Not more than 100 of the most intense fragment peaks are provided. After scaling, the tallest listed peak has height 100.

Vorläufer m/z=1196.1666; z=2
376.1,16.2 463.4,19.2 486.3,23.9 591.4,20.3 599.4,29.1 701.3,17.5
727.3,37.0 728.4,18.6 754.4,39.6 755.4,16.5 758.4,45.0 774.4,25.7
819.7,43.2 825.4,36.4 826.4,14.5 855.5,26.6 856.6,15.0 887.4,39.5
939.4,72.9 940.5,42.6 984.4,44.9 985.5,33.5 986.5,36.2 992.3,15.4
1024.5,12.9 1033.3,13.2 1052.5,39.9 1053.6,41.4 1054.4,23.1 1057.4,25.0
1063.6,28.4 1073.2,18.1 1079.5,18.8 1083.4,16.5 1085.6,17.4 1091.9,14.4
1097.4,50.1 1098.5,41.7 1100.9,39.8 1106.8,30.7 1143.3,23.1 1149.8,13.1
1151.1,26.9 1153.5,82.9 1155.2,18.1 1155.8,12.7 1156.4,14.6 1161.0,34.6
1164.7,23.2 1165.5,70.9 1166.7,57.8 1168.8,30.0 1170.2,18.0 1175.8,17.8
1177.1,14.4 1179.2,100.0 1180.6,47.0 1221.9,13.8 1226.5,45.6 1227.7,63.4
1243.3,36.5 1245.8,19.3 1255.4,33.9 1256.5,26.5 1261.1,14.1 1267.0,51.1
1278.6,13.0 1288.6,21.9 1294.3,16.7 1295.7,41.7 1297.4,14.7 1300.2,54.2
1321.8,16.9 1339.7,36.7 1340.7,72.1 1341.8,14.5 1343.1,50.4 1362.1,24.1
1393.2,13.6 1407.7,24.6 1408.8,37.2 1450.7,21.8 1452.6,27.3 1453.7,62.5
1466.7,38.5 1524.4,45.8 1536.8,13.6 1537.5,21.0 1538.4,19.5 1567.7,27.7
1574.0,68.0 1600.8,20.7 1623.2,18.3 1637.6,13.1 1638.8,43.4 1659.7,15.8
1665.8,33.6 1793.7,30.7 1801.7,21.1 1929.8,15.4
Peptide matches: {"[TMT6plex]-QQLQQELELLNAYQSK[TMT6plex]": "very high"}
Monoisotopic mass: 2390.3211 Da
Explained intensity: 29%
Backbone bonds with an ion: 13 of 15
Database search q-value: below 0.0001
Residues whose order the peaks leave open: Q1-Q2, L3-Q4
Marked peaks:
376.1,y1
463.4,y2
486.3,b2
591.4,y3
727.3,b4
728.4,b4 M+1
754.4,y4
755.4,y4 M+1
825.4,y5
826.4,y5 M+1
855.5,b5
856.6,b5 M+1
939.4,y6
940.5,y6 M+1
984.4,b6
985.5,b6 M+1
1052.5,y7
1079.5,b7-H2O
1097.4,b7
1098.5,b7 M+1
1165.5,y8
1166.7,y8 M+1
1226.5,b8
1339.7,b9
1407.7,y10
1452.6,b10
1536.8,y11

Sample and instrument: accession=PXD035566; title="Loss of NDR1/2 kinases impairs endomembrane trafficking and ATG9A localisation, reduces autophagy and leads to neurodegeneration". Taxon: Mus musculus. Sample details: strain: C57BL/6J background; material: hippocampus; time: postnatal day 20; extract: total proteome (phospho-enrichment flow-through), high-pH reversed-phase fraction; tmt mix: 5 control and 5 Ndr1/2 double knockout hippocampi; fraction: high-pH fraction 4. Digestion was done with trypsin. Setup: Orbitrap Eclipse, CID. MS2 resolution: low (0.5 m/z tolerance).